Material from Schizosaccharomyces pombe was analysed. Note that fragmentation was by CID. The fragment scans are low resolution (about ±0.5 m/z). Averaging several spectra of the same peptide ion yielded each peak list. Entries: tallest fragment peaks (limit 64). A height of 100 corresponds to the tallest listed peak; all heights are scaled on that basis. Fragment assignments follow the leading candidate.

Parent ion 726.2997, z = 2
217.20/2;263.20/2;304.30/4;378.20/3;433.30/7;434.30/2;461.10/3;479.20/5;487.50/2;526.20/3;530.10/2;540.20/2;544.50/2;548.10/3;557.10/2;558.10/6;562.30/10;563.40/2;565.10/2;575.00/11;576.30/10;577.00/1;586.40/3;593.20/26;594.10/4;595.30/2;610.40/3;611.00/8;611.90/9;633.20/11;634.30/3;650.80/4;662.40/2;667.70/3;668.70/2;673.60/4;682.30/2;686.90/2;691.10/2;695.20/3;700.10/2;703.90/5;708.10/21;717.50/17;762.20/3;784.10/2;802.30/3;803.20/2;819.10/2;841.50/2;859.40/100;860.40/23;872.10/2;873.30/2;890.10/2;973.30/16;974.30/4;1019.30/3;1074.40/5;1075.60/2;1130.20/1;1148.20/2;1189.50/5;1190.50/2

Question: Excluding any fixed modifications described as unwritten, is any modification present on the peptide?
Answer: No modification to report.

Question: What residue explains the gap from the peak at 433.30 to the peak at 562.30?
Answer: Subtraction gives 129.00, which matches the residue mass of glutamate (E) (129.04).

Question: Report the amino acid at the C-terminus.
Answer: R = arginine.

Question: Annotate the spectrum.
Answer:
| m/z | ion |
|---|---|
| 304.30 | y2 |
| 433.30 | y3 |
| 562.30 | y4 |
| 633.20 | y5 |
| 762.20 | y6 |
| 859.40 | y7 |
| 973.30 | y8 |
| 1074.40 | y9 |
| 1189.50 | y10 |
| 378.20 | b3 |
| 479.20 | b4 |
| 593.20 | b5 |
| 1019.30 | b9 |
| 841.50 | y7-H2O |
| 461.10 | b4-H2O |
| 575.00 | b5-H2O |
| 576.30 | b5-NH3 |
| 802.30 | b7-NH3 |
| 565.10 | a5 |
| 717.50 | precursor-H2O^2 |
| 434.30 | y3 M+1 |
| 563.40 | y4 M+1 |
| 594.10 | b5 M+1 |
| 634.30 | y5 M+1 |
| 803.20 | b7-NH3 M+1 |
| 860.40 | y7 M+1 |
| 974.30 | y8 M+1 |
| 1075.60 | y9 M+1 |
| 1190.50 | y10 M+1 |

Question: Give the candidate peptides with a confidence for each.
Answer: FDDTNPEAEEER
Certainty: near certain, 99%

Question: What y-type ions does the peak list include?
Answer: y2, y3, y4, y5, y6, y7, y8, y9 and y10.

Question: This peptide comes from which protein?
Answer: Probable glutamine--tRNA ligase (qrs1, Q9Y7Y8), residues 301 to 312.

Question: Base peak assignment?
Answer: m/z 859.40 is labelled y7, which refers to the last 7 residues (PEAEEER), charge 1+.

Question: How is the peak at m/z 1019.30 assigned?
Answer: The peak at m/z 1019.30 is assigned to b9, which represents the first 9 residues (FDDTNPEAE), charge 1+.